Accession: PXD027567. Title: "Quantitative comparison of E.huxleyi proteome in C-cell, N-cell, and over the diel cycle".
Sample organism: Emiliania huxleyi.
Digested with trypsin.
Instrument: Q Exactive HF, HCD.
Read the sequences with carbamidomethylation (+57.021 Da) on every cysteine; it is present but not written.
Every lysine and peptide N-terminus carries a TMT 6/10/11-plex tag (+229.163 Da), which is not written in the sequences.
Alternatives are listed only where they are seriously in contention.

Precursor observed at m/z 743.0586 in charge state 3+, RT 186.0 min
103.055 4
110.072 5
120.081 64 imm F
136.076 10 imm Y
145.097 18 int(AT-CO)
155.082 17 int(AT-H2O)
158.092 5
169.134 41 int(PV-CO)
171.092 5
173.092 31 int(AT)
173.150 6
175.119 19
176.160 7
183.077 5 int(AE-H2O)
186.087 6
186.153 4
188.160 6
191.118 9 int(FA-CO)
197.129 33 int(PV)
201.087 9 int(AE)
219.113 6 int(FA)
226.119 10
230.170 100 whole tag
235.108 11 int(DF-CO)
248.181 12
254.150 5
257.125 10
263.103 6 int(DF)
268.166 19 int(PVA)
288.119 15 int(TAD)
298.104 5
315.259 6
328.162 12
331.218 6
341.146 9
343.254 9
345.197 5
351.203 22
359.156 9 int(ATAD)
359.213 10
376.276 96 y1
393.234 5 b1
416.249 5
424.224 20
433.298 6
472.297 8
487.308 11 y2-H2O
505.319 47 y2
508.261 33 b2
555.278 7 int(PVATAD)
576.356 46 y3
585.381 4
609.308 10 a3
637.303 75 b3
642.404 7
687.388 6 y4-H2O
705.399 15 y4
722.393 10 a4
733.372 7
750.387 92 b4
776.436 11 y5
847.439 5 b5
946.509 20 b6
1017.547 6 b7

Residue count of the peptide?
16 residues.

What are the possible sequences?
YDEIPVATADFAEAEK
Assignment confidence: high

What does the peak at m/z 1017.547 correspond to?
That peak, m/z 1017.547, is b7: the first 7 residues (YDEIPVA), charge 1+.

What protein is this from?
Uncharacterized protein (EMIHUDRAFT_449195, R1F8V2), residues 45 to 60.

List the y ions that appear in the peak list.
y1, y2, y3, y4 and y5.